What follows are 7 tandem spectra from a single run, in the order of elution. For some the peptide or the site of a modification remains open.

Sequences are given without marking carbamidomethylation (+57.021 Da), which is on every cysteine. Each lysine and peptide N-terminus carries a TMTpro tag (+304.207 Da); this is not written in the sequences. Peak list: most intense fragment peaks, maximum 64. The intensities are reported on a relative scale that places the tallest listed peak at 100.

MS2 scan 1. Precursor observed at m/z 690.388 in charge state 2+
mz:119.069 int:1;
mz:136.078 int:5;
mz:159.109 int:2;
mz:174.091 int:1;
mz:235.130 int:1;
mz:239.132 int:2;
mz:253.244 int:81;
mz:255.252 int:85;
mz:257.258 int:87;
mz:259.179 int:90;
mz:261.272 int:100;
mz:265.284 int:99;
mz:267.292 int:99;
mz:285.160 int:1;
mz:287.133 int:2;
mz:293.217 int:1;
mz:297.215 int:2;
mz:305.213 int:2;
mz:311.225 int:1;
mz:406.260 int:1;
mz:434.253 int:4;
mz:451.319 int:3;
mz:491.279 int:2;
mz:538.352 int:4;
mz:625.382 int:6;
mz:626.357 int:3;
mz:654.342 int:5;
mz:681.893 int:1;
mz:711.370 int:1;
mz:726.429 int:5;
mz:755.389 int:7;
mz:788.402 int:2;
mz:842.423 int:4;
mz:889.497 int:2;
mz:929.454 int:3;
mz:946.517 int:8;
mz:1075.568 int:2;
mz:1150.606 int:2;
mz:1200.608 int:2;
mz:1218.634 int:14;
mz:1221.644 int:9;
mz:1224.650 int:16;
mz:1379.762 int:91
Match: EGYTSSK (confidence 0.90)
PTMs: only the fixed ones
Observed mass: 1378.761 Da
Residues whose order the peaks leave open: none
Annotated peaks:
* 136.08 = imm(Y)
* 305.21 = whole tag
* 406.26 = a1
* 434.25 = b1
* 451.32 = y1
* 491.28 = b2
* 538.35 = y2
* 625.38 = y3
* 654.34 = b3
* 726.43 = y4
* 755.39 = b4
* 842.42 = b5
* 889.50 = y5
* 929.45 = b6
* 946.52 = y6
* 1379.76 = precursor

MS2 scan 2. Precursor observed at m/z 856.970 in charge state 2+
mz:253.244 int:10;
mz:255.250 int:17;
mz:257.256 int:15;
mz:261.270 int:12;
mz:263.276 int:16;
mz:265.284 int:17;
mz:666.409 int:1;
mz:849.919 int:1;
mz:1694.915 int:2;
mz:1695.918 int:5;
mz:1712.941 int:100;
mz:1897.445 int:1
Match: SQENLGNQSK (confidence 0.60)
Observed mass: 1711.925 Da
Annotated peaks:
* 666.41 = y3
* 1712.94 = precursor

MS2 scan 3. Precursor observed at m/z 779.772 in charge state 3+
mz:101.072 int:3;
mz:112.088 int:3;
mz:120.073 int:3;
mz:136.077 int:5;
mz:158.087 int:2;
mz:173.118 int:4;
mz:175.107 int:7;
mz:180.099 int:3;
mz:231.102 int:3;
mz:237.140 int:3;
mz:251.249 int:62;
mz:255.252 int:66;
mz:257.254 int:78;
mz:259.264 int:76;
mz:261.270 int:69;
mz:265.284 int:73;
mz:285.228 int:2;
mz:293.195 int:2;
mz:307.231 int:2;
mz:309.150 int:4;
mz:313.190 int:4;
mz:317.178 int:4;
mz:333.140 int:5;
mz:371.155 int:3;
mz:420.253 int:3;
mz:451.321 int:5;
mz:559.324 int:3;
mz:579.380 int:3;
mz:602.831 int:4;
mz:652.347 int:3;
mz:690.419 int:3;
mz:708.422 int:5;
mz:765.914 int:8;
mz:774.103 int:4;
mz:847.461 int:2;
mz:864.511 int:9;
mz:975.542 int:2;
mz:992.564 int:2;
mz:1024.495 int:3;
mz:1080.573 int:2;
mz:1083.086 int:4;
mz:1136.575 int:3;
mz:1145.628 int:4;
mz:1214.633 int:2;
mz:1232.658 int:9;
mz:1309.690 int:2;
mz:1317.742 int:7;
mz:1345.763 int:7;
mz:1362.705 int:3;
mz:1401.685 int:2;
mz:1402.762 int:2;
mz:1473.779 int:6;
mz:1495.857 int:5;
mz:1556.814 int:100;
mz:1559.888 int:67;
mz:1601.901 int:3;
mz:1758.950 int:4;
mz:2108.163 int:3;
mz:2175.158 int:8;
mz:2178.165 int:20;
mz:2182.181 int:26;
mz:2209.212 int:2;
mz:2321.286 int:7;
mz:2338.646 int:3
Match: QREELGQSLQGVEQK (confidence 0.90)
PTMs: only the fixed ones
Protein: Cytoskeleton-associated protein 4 isoform X2 (Ckap4, A0A9J7F639)
Observed mass: 2336.294 Da
Residues whose order the peaks leave open: Q1-E4, L5-Q7
Annotated peaks:
* 101.07 = imm(Q)
* 112.09 = imm(R-NH3)
* 451.32 = y1
* 579.38 = y2
* 690.42 = a3
* 708.42 = y3
* 765.91 = b11²⁺
* 774.10 = precursor-NH3³⁺
* 847.46 = b4
* 864.51 = y5
* 975.54 = y6-NH3
* 992.56 = y6
* 1145.63 = b7
* 1232.66 = b8
* 1601.90 = y12-H2O
* 1758.95 = b13

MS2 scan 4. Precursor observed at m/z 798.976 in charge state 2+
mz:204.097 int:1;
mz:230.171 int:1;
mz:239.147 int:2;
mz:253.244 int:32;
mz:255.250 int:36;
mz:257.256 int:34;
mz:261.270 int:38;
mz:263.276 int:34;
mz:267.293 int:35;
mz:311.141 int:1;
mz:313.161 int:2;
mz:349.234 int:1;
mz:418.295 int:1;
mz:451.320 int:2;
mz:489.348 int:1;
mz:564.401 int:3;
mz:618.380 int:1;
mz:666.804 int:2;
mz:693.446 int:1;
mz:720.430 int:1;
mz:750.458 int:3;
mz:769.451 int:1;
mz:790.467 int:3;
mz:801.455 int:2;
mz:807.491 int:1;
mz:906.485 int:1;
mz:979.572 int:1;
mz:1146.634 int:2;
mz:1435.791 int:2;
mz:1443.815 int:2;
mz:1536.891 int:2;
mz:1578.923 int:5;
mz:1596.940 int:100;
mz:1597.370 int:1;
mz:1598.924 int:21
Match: LAETQGELK (confidence 0.90)
PTMs: only the fixed ones
Observed mass: 1595.937 Da
Residues whose order the peaks leave open: A2-E3, T4-Q5
Annotated peaks:
* 418.30 = b1
* 451.32 = y1
* 564.40 = y2
* 618.38 = b3
* 693.45 = y3
* 750.46 = y4
* 790.47 = precursor-NH3²⁺
* 979.57 = y6
* 1146.63 = b8
* 1596.94 = precursor

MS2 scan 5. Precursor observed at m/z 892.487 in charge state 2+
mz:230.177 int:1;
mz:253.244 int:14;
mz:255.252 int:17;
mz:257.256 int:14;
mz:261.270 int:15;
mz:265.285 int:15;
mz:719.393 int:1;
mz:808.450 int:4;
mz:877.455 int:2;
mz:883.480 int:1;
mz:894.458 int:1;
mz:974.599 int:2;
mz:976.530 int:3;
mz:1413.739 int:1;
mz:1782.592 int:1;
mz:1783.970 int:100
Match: GEIDASVPEMK (confidence 0.90)
PTMs: only the fixed ones
Protein: Neuroblast differentiation-associated protein AHNAK isoform X20 (Ahnak, A0A9J7GVT0)
Observed mass: 1782.959 Da
Residues whose order the peaks leave open: G1-D4, A5-S6, P8-K11
Annotated peaks:
* 719.39 = b4
* 808.45 = y4
* 877.46 = b6
* 883.48 = precursor-H2O²⁺
* 976.53 = b7
* 1783.97 = precursor

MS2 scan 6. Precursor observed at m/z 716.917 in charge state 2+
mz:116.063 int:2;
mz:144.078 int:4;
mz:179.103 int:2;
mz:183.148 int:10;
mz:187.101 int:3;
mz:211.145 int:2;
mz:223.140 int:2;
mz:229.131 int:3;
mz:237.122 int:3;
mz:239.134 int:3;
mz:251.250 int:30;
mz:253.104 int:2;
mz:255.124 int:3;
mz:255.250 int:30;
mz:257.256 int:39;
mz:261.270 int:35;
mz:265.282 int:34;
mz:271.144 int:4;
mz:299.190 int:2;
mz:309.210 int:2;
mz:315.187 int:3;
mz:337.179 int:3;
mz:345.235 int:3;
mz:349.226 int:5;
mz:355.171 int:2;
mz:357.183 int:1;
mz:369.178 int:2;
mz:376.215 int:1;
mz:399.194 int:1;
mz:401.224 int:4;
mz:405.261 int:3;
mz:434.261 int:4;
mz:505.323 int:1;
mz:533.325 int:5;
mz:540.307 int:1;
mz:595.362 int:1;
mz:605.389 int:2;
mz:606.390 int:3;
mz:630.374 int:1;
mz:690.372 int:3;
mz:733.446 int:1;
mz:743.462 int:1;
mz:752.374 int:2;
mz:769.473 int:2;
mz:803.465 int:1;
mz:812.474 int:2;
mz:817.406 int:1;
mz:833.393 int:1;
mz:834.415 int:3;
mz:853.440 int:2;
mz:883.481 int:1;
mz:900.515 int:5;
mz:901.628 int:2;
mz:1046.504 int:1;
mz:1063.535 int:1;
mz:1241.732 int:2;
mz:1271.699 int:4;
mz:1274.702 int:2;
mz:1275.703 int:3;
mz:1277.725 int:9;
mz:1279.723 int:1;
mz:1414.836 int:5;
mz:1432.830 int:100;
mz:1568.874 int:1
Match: EVPISLEVSR (confidence 0.90)
PTMs: only the fixed ones
Observed mass: 1431.819 Da
Residues whose order the peaks leave open: S5-R10
Annotated peaks:
* 337.18 = y6-NH3²⁺
* 434.26 = b1
* 505.32 = a2
* 533.33 = b2
* 630.37 = b3
* 690.37 = y6
* 743.46 = b4
* 803.47 = y7
* 812.47 = b5-H2O
* 883.48 = y8-NH3
* 900.52 = y8
* 1432.83 = precursor

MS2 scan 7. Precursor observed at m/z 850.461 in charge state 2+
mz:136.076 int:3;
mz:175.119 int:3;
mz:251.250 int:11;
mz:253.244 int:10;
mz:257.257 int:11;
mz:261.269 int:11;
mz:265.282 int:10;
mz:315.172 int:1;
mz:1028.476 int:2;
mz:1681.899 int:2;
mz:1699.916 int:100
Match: SESYQEVATLLR (confidence 0.60)
Observed mass: 1698.907 Da
Annotated peaks:
* 136.08 = imm(Y)
* 175.12 = y1
* 1028.48 = b6
* 1699.92 = precursor

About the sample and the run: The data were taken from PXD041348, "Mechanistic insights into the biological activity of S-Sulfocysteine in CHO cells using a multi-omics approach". Sample origin: Cricetulus griseus. enzyme=trypsin. The mass spectrometer was timsTOF Pro.